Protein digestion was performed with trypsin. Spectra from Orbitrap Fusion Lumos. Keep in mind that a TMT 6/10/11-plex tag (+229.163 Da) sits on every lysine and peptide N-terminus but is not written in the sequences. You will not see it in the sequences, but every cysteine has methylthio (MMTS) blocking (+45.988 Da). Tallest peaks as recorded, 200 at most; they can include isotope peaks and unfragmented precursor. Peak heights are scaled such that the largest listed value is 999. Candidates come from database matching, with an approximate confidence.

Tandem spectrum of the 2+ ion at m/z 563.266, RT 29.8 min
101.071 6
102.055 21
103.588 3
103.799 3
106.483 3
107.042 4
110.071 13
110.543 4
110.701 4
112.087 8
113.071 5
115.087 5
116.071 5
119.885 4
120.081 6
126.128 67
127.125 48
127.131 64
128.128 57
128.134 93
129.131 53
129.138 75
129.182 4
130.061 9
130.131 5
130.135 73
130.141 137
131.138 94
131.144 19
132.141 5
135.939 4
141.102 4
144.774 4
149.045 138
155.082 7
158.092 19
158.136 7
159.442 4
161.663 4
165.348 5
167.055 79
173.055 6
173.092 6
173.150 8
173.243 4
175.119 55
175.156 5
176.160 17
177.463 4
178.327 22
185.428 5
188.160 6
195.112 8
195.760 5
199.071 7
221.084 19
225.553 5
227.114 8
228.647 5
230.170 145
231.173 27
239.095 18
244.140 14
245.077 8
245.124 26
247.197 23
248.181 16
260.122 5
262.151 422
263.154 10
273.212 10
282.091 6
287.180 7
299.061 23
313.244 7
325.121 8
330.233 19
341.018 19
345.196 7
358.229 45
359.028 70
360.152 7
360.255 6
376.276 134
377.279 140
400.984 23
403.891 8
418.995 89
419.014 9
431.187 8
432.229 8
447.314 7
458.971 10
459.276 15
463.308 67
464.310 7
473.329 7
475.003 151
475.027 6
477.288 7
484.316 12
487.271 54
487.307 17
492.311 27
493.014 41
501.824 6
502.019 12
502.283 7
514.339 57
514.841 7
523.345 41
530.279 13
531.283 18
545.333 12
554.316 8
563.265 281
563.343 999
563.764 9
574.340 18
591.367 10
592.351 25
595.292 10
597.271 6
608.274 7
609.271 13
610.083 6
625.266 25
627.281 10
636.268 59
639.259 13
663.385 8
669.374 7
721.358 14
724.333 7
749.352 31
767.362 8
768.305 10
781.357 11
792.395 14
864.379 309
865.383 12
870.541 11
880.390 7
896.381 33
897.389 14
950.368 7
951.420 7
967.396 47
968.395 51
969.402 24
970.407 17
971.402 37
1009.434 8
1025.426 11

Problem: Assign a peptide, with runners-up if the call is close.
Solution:
  QECLDSR, 98%

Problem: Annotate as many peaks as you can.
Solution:
ion	m/z
y1	175.119
y2	262.151
y5	639.259
y6	768.305
b1	358.229
b2	487.271
b3	636.268
b4	749.352
b5	864.379
b6	951.420
y1-NH3	158.092
y2-H2O	244.140
y2-NH3	245.124
y3-NH3	360.152
a1	330.233
a2	459.276
a3	608.274
a4	721.358
p++	563.265
Q immonium	101.071
E immonium	102.055
R-NH3 immonium	112.087
intact tag	230.170
reporter ion	126.128
reporter ion	127.125
reporter ion	127.131
reporter ion	128.128
reporter ion	128.134
reporter ion	129.131
reporter ion	129.138
reporter ion	130.131
reporter ion	130.135
reporter ion	130.141
reporter ion	131.138
reporter ion	131.144
reporter ion M+1	132.141
intact tag M+1	231.173
y2 M+1	263.154
p++ M+1	563.764
b5 M+1	865.383

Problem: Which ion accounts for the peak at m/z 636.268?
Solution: At m/z 636.268 the ion is b3, which denotes the first 3 residues (QEC), charge 1+.

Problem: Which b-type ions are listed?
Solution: b1, b2, b3, b4, b5 and b6.